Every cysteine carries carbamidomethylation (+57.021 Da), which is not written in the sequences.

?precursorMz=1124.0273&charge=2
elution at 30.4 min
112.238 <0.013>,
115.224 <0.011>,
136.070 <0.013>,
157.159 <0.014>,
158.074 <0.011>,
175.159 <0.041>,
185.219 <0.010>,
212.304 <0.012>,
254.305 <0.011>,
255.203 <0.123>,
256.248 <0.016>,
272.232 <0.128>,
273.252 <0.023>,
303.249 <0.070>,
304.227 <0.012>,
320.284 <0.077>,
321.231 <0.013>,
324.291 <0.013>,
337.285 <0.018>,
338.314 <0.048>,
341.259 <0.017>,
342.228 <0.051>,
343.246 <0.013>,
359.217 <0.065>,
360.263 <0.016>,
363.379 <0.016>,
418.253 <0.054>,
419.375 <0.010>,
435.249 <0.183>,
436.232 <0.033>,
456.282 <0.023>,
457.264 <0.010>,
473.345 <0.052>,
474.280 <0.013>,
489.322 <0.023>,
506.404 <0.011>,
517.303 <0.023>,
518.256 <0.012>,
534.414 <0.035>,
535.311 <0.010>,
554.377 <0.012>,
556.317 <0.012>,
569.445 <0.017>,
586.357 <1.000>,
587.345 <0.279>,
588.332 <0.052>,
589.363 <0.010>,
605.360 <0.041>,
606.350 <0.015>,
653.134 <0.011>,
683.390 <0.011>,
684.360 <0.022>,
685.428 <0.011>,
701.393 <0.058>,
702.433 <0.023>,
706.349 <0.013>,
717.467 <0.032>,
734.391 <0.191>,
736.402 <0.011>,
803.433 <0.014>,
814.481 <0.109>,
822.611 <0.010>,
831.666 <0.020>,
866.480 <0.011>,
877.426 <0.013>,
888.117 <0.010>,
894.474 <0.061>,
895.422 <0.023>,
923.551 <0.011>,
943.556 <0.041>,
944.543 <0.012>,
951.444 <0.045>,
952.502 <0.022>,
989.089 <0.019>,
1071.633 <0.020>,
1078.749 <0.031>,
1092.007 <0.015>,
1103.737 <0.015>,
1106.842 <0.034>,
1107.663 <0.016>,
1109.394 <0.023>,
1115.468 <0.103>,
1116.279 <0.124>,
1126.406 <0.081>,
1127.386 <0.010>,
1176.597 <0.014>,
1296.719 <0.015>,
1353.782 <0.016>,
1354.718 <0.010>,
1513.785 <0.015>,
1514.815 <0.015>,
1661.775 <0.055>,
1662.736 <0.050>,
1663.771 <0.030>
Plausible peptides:
#1 YRDVAECGPQQELDLNSPR: possible
Annotation: none made

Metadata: The data were collected using HCD fragmentation. Sample: chemically synthesised peptides.